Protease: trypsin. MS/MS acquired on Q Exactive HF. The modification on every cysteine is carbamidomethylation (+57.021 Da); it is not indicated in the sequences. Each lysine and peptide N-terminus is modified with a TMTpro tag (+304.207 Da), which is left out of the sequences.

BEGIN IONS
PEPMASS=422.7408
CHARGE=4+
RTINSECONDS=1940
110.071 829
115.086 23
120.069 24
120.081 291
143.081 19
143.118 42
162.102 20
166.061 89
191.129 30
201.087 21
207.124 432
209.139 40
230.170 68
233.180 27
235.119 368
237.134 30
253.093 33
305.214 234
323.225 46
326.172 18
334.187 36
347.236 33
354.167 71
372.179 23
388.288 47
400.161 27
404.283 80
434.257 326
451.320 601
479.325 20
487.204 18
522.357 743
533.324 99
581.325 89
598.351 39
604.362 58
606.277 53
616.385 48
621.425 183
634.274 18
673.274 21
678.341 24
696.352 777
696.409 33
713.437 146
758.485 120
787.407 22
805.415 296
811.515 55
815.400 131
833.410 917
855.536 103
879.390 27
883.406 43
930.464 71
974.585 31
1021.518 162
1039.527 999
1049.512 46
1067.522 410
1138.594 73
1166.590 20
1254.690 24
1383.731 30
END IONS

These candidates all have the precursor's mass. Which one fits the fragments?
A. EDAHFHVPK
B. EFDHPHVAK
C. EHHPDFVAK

Option B. Number of matched b and y ions: 3 for A, 13 for B and 8 for C.

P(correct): 99%
Peak identities: a6 = 1039.527; b4 = 833.410; imm. H = 110.071; b3 = 696.352; y2 = 522.357; y1 = 451.320; internal HP-CO = 207.124; b6 = 1067.522; internal HP = 235.119; b1 = 434.257; a4 = 805.415; imm. F = 120.081; intact tag = 305.214; y3 = 621.425; b4-H2O = 815.400; y4 = 758.485; y5 = 855.536; b2 = 581.325; a7 = 1138.594; b5 = 930.464; b6-H2O = 1049.512; internal HV-CO = 209.139; internal PHV = 334.187; internal DH = 253.093; internal HV = 237.134; internal FDH = 400.161; y8 = 1254.690; b3-H2O = 678.341; internal HPH = 372.179; b7 = 1166.590; internal DHPH = 487.204